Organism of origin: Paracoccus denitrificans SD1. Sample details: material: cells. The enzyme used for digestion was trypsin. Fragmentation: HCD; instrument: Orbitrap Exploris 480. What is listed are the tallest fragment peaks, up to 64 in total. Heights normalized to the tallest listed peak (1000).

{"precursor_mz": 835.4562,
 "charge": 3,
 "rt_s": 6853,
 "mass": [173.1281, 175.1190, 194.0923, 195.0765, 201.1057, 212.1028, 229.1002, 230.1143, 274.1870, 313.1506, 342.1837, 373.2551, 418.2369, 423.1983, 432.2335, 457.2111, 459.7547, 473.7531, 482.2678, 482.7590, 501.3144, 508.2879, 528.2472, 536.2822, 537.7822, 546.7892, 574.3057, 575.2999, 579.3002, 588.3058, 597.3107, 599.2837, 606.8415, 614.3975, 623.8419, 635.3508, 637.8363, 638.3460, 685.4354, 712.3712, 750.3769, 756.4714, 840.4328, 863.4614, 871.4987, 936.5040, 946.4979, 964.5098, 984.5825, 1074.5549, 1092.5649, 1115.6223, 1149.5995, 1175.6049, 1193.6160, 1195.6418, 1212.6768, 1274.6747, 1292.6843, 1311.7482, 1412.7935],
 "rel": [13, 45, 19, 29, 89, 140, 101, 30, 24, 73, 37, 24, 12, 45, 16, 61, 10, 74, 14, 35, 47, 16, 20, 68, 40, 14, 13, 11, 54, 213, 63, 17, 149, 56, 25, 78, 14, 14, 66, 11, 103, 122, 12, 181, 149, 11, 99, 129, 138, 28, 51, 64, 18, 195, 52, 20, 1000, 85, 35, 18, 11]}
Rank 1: N(deam)GIHIVDLTQTVPMLDAALQVVR - 0.99
Formula: C110H186N30O34S | Theoretical neutral mass: 2503.3468 Da | Precursor error: -0.0 ppm | Cleavages seen: 19 of 22 | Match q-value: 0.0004 | Protein: Small ribosomal subunit protein uS2 (rpsB, A1B8E9) | Organism: Paracoccus denitrificans | Order taken from the database: N1-H4
Annotation: 175.1190 y(1), 201.1057 internal-PM-CO, 212.1028 b(4)^2, 229.1002 internal-PM, 230.1143 internal-TQ, 274.1870 y(2), 342.1837 internal-PML, 373.2551 y(3), 423.1983 b(4), 432.2335 b(8)^2, 457.2111 internal-PMLD, 473.7531 b(9)-H2O^2, 482.7590 b(9)^2, 501.3144 y(4), 508.2879 a(5), 528.2472 internal-PMLDA, 536.2822 b(5), 537.7822 b(10)-H2O^2, 546.7892 b(10)^2, 588.3058 b(11)-H2O^2, 597.3107 b(11)^2, 599.2837 internal-PMLDAA, 606.8415 y(11)^2, 614.3975 y(5), 635.3508 b(6), 637.8363 b(12)-H2O^2, 685.4354 y(6), 750.3769 b(7), 756.4714 y(7), 863.4614 b(8), 871.4987 y(8), 946.4979 b(9)-H2O, 964.5098 b(9), 984.5825 y(9), 1074.5549 b(10)-H2O, 1092.5649 b(10), 1115.6223 y(10), 1175.6049 b(11)-H2O, 1193.6160 b(11), 1195.6418 y(11)-NH3, 1212.6768 y(11), 1274.6747 b(12)-H2O, 1292.6843 b(12), 1311.7482 y(12), 1412.7935 y(13)